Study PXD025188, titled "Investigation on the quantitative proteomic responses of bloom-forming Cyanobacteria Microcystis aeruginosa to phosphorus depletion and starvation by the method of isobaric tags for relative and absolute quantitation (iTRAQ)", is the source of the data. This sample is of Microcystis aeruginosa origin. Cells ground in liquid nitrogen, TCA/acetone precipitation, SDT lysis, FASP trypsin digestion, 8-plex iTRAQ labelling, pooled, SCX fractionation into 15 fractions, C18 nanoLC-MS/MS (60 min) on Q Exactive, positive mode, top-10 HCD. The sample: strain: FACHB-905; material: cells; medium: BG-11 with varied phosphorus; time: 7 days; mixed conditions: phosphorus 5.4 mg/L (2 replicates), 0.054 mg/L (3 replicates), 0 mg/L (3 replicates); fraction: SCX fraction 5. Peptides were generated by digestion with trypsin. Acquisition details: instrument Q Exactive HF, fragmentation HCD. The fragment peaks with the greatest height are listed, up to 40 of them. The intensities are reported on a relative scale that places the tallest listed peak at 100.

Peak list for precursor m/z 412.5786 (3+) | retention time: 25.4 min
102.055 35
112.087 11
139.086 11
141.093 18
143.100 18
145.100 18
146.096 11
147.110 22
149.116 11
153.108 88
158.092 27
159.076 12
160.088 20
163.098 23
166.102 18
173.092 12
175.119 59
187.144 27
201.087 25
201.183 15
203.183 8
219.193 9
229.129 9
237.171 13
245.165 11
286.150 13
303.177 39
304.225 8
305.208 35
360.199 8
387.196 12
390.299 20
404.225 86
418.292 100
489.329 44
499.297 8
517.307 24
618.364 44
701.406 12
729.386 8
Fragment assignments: immonium E (102.055), immonium R-NH3 (112.087), y1-NH3 (158.092), int(TG) (159.076), int(AE-CO) (173.092), y1 (175.119), int(AE) (201.087), y2-NH3 (229.129), y3-NH3 (286.150), y3 (303.177), y4-NH3 (387.196), a1 (390.299), y4 (404.225), b1 (418.292), b2 (489.329), y5-H2O (499.297), y5 (517.307), b3 (618.364), b4-H2O (701.406), y7-H2O (729.386)
Top hit: (+304.21)-IAETLTGAR 99%
Formula: C46[13C]7H94N15[15N]O17
Calculated mass: 1234.7188 Da
Precursor error: -3.9 ppm
Share of listed intensity explained: 61%
Cleavages seen: 7 of 8
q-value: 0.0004
Protein: Allophycocyanin alpha chain (apcA, B0JRU9)
Protein positions: 39-47
Organism: Microcystis aeruginosa
Measured neutral mass: 1234.714 Da
Residues the ladder does not order: G7-A8